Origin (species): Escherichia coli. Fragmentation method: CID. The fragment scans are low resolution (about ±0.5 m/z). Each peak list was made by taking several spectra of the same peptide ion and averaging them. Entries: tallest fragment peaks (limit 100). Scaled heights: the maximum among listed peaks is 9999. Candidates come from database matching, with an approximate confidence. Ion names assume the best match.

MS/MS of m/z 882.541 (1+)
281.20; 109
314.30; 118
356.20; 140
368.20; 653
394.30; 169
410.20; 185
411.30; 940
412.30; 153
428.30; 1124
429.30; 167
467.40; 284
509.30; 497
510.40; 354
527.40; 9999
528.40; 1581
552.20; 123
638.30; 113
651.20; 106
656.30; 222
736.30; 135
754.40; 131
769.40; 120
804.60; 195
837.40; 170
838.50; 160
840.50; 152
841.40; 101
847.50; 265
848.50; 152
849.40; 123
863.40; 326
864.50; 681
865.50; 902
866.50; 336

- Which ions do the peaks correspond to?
  y4: 428.30
y5: 527.40
y6: 656.30
y4-NH3: 411.30
precursor-H2O: 864.50
precursor-NH3: 865.50
y4-NH3 isotope: 412.30
y4 isotope: 429.30
y5 isotope: 528.40

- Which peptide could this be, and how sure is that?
  ILEVPVGR [almost certain]

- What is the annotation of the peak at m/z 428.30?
  The ion at m/z 428.30 is y4, corresponding to the last 4 residues (PVGR), charge 1+.

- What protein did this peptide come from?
  ATP synthase subunit alpha (atpA, P0ABB0), residues 94 to 101.

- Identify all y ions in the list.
  y4, y5 and y6.

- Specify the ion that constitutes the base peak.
  The annotation at m/z 527.40 is y5, which stands for the last 5 residues (VPVGR), charge 1+.